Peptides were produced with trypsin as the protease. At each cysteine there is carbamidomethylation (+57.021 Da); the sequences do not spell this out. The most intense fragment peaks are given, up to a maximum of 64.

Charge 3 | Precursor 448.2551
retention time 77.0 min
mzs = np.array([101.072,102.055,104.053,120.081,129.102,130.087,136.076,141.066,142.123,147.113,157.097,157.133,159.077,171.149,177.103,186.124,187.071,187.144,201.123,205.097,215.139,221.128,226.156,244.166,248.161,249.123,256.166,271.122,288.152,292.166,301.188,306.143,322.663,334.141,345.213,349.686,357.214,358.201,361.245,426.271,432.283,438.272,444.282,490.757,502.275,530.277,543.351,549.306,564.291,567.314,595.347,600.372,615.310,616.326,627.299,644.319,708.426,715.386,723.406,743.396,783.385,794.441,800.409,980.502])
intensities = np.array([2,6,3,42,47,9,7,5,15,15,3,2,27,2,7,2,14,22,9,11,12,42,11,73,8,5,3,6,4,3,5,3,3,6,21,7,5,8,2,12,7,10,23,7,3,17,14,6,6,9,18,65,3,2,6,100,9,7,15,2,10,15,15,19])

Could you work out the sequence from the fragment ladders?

The precursor appears at m/z 448.2551 with charge 3+; its neutral mass is 1341.743 Da.

Start at 19.018 (water plus a proton) and follow the y series from the C-terminus:
y1 147.113: +128.095 = K
y2 244.166: +97.053 = P
y3 345.213: +101.047 = T
y4 444.282: +99.069 = V
y5 543.351: +99.069 = V
y6 600.372: +57.021 = G
From the last y ion to the whole peptide (MH+): 742.38 = a gap that this step does not resolve

With a proton (1.007) as the starting point, the b ladder from the N-terminus reads:
b2 288.152: +287.145 = possibly M + R, or T + W (order not shown)
b4 530.277: +242.125 = possibly E + L/I, or K + N (order not shown)
b5 644.319: +114.042 = N
b? 800.409: +156.090 = possibly R, or G + V (order not shown)

Joining the ladders at b 644.319 and y 600.372: 99.07 = V

Putting the steps together: [287.145 Da][242.125 Da]NVGVVTPK. This is not a full sequence.

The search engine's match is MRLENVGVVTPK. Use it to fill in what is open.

The gap of 287.145 is MR, calculated 287.142.
The gap of 242.125 is LE, calculated 242.127.
Whole peptide: calculated 1341.744 Da, measured 1341.743.

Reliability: very strong
What each peak is: b5 (644.319); y2 (244.166); y6 (600.372); y1-H2O (129.102); y4 (444.282); y3 (345.213); b4 (530.277); y1 (147.113); b7 (800.409); y5 (543.351); y4-H2O (426.271); y2-H2O (226.156); b7-NH3 (783.385); int VT (201.123); y1-NH3 (130.087); b5-NH3 (627.299); b2-NH3 (271.122); Imm-E (102.055); int GVVT (357.214); b2 (288.152); int VGV (256.166); Imm-M (104.053); b5^2 (322.663); int VG (157.097); a5 (616.326)
Likely also present: DAIYALTK/2 at m/z 447.75, with b2 (187.071); y2 (248.161); y3 (361.245); y4 (432.283); y5 (595.347); y6 (708.426)